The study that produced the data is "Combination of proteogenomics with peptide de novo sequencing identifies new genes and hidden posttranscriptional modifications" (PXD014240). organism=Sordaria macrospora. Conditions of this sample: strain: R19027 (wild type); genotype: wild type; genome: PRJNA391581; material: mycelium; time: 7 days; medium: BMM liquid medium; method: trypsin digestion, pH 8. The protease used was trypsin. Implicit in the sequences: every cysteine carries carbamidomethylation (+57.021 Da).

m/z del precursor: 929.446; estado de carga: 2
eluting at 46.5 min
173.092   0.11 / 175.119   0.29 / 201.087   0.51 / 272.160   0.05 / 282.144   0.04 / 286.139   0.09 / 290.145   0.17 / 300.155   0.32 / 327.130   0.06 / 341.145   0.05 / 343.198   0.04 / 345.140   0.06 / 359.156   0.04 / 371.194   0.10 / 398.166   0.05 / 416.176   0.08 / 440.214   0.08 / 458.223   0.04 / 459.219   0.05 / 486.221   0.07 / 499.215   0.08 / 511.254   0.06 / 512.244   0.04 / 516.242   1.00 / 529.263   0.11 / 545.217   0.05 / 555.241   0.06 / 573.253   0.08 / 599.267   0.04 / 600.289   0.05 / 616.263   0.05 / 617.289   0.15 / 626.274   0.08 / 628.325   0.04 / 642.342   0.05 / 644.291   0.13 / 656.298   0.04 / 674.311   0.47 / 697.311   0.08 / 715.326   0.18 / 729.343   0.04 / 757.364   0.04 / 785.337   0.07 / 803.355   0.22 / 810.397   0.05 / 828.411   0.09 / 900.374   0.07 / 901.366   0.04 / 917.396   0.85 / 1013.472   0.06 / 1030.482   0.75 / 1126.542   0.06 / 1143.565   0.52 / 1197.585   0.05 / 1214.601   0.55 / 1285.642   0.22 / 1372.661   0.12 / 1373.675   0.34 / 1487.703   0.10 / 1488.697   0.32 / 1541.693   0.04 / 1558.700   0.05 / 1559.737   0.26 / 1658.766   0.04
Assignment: AEVADSAALLNEGTPEDR [0.99]
PTMs: none; Formula: C76H124N22O32; Backbone bonds with an ion: 15 of 17; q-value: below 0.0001; Protein: AMP-activated protein kinase glycogen-binding domain-containing protein (SMACR_07073, A0A8S8ZLW7); Termini: one end was not made by the enzyme; Order not shown by the fragments: A1-E2, P15-E16
Explained peaks: 175.119: y1, 290.145: y2, 516.242: y4, 617.289: y5, 674.311: y6, 803.355: y7, 917.396: y8, 1030.482: y9, 1143.565: y10, 1214.601: y11, 1285.642: y12, 1372.661: y13, 1487.703: y14, 201.087: b2, 300.155: b3, 371.194: b4, 486.221: b5, 573.253: b6, 644.291: b7, 715.326: b8, 828.411: b9, 499.215: y4-NH3, 656.298: y6-H2O, 785.337: y7-H2O, 900.374: y8-NH3, 1126.542: y10-NH3, 1197.585: y11-NH3, 282.144: b3-H2O, 555.241: b6-H2O, 626.274: b7-H2O, 697.311: b8-H2O, 810.397: b9-H2O, 173.092: a2, 272.160: a3, 343.198: a4, 458.223: a5, 286.139: internal VAD, 345.140: internal ADSA